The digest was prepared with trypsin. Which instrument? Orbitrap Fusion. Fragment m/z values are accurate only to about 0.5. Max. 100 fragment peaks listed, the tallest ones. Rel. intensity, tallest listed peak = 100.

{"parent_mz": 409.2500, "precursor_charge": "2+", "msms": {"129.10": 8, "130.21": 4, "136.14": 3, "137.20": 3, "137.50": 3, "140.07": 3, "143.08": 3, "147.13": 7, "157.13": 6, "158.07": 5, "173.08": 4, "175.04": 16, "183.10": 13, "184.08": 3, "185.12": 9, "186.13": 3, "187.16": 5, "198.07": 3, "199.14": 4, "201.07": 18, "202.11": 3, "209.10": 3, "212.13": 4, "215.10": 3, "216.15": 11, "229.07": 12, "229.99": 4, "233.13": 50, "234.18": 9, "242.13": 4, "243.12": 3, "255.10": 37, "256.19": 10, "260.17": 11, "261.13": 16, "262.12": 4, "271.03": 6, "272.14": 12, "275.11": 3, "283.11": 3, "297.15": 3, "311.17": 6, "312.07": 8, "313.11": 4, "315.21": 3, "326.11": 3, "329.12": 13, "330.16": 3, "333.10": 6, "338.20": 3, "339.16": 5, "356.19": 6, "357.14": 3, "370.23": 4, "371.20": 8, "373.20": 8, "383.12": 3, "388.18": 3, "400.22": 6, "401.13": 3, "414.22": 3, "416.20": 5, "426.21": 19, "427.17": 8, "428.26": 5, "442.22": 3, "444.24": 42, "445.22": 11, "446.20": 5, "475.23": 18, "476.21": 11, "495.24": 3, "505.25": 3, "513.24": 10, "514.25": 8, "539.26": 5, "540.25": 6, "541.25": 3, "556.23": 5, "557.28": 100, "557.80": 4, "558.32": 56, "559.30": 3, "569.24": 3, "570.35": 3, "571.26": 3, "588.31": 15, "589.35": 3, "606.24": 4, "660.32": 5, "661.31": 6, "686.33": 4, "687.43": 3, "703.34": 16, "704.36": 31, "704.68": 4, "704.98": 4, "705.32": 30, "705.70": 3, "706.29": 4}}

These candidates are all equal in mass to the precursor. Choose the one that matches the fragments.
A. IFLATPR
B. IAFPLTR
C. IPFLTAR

IFLATPR, candidate A. Matching the b and y ions to the spectrum gives 7 for A, 3 for B and 2 for C.

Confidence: 99%
Ions assigned:
y_5 557.28
a_2 233.13
y_4 444.24
y_2-NH3 255.10
y_6 704.36
y_4-H2O 426.21
y_1 175.04
b_2 261.13
y_2 272.14
y_3 373.20
y_5-NH3 540.25
y_5-H2O 539.26
y_6-H2O 686.33
y_5-NH3+i 541.25